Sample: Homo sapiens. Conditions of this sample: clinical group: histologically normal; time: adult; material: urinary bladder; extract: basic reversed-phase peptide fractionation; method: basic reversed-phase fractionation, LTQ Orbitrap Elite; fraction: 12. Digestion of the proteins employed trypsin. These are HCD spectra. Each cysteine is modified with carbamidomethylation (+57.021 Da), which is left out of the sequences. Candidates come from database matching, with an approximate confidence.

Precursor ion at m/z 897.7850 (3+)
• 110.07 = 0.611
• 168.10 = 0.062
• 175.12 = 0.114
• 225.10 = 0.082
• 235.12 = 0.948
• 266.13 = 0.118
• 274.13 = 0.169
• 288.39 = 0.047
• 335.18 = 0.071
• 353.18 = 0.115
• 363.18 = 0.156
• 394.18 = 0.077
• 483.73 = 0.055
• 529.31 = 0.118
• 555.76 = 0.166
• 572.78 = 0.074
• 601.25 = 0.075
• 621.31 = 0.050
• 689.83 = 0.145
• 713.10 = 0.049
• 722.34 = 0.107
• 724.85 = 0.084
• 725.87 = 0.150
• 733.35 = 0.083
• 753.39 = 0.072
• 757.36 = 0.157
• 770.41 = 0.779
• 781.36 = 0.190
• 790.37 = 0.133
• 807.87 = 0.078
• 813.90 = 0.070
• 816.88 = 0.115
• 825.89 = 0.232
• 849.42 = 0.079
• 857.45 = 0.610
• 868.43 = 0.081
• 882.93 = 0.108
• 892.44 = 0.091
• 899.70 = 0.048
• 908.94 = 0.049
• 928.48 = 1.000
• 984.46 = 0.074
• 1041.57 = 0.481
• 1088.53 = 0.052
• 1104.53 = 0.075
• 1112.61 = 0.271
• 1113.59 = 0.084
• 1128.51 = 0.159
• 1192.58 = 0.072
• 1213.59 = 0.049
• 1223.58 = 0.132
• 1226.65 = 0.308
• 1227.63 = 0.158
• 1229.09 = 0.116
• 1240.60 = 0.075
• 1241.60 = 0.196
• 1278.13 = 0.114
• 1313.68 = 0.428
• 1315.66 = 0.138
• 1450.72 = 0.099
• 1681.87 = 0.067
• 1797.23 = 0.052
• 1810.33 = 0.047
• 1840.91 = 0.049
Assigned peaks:
m/z 110.07: immonium H
m/z 175.12: y(1)
m/z 225.10: int(HS)
m/z 235.12: b(2)
m/z 266.13: int(HQ)
m/z 274.13: b(3)-18
m/z 335.18: a(4)
m/z 363.18: b(4)
m/z 394.18: int(GAHQ)
m/z 483.73: b(10)-18(2+)
m/z 529.31: y(5)
m/z 555.76: b(12)-18(2+)
m/z 621.31: b(13)(2+)
m/z 689.83: b(14)(2+)
m/z 724.85: b(15)-17(2+)
m/z 725.87: y(15)(2+)
m/z 733.35: b(15)(2+)
m/z 753.39: y(8)-17
m/z 770.41: y(8)
m/z 781.36: b(16)-18(2+)
m/z 790.37: b(16)(2+)
m/z 816.88: b(17)-18(2+)
m/z 825.89: b(17)(2+)
m/z 857.45: y(9)
m/z 908.94: b(19)-18(2+)
m/z 928.48: y(10)
m/z 984.46: b(10)
m/z 1041.57: y(11)
m/z 1112.61: y(12)
m/z 1128.51: b(12)
m/z 1223.58: b(13)-18
m/z 1226.65: y(13)
m/z 1241.60: b(13)
m/z 1313.68: y(14)
m/z 1450.72: y(15)
Likeliest peptide: HPGAHQGN[Deamidated]LASGLHSNAIASPGSPSLGR, 55% or HPGAHQ[Deamidated]GNLASGLHSNAIASPGSPSLGR, 45%
Positional isomers that this scan does not fully resolve.
Observed mass: 2690.333 Da